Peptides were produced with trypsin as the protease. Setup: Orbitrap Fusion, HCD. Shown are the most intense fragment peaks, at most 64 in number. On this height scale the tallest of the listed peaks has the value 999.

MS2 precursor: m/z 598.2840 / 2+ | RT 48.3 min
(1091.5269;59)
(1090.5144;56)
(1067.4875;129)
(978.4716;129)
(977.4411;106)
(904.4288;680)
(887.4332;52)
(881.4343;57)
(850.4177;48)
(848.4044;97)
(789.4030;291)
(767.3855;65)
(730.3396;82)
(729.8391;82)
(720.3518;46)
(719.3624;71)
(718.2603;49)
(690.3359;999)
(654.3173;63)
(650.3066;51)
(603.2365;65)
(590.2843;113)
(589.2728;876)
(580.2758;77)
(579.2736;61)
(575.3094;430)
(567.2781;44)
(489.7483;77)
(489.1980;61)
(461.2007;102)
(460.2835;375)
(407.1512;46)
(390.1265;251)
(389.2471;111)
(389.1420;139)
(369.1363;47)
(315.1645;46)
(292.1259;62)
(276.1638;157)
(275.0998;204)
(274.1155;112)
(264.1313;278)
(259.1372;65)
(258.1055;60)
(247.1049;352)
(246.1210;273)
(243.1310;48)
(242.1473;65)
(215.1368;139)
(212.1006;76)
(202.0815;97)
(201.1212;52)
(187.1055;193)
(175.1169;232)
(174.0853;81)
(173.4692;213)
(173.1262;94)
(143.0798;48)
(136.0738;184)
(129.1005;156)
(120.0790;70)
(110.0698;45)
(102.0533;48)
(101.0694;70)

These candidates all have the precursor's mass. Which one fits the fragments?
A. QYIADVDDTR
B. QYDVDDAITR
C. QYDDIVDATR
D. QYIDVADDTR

Candidate B: QYDVDDAITR.

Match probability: 0.99
Peak identities:
  175.12 y1
  276.16 y2
  389.25 y3
  460.28 y4
  575.31 y5
  690.34 y6
  789.40 y7
  904.43 y8
  1067.49 y9
  292.13 b2
  407.15 b3
  259.14 y2-NH3
  274.12 b2-H2O
  275.10 b2-NH3
  389.14 b3-H2O
  390.13 b3-NH3
  489.20 b4-NH3
  603.24 b5-H2O
  718.26 b6-H2O
  101.07 a1
  264.13 a2
  589.27 precursor-H2O 2+
  215.14 internal-IT
  136.07 imm Y
Likely co-fragmented peptide: NSLQEQLEEESEAKR (3+), giving b2 202.08, b3 315.16, y6 719.36, y7 848.40, y8 977.44